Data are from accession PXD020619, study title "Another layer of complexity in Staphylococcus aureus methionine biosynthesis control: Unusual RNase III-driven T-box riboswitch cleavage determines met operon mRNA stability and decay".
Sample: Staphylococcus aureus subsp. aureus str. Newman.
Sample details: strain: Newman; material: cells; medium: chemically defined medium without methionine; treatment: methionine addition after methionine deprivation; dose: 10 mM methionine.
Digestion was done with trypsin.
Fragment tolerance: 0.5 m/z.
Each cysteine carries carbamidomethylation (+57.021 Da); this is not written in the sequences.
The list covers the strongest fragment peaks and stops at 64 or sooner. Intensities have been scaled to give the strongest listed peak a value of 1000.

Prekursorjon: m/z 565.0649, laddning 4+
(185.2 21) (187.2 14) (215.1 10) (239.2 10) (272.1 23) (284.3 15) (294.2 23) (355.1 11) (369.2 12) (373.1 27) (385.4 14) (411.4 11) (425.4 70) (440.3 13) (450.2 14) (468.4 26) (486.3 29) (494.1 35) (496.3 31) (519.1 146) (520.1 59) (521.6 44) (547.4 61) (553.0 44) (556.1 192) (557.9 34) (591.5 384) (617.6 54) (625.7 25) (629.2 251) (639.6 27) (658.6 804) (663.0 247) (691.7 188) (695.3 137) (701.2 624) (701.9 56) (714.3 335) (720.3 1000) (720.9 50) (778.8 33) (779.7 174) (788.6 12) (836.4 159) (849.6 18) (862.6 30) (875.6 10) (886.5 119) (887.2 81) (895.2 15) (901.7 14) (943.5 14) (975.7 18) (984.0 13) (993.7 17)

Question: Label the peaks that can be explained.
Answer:
272.1 → b3
373.1 → b4
425.4 → y7^2
468.4 → b5-H2O
486.3 → b5
557.9 → y15^3
591.5 → y16^3
617.6 → y11^2
629.2 → y17^3
663.0 → y18^3
691.7 → y12-H2O^2 or y12-NH3^2
695.3 → y19-H2O^3
701.2 → y19^3
714.3 → y20-H2O^3
720.3 → y20^3
779.7 → y14^2
836.4 → y15^2
886.5 → y16^2

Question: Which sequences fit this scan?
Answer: VGDTITLASR[Label:13C(6)15N(4)]PASEPLQGYK[Label:13C(6)15N(2)]K[Label:13C(6)15N(2)]
Certainty: very strong, 99%

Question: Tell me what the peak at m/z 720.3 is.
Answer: m/z 720.3 represents y20^3, namely the last 20 residues (GDTITLASRPASEPLQGYKK), charge 3+.